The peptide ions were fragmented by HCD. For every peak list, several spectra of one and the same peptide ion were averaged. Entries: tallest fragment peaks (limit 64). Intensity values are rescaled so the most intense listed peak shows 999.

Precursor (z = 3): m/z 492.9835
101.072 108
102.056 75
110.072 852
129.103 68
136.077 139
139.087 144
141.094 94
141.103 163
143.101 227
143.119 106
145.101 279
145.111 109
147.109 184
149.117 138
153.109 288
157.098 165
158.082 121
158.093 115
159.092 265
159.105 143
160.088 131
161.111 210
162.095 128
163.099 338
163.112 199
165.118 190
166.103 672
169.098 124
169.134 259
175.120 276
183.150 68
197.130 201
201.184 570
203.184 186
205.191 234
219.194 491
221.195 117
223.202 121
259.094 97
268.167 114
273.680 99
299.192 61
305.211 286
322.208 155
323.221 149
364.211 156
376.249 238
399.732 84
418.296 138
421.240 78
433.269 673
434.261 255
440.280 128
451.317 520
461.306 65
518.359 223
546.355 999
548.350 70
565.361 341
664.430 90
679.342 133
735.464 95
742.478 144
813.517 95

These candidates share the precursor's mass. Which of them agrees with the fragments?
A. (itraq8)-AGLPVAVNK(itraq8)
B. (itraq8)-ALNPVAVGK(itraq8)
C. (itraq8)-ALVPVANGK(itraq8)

A. Count the b and y ions that match: 9 for A, 2 for B and 2 for C.

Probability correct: 0.99
Peak labels:
b3: 546.355
b2: 433.269
y1: 451.317
y2: 565.361
cleaved tag: 305.211
b1: 376.249
a3: 518.359
b5: 742.478
internal GLP: 268.167
b6: 813.517
y4: 735.464
y3: 664.430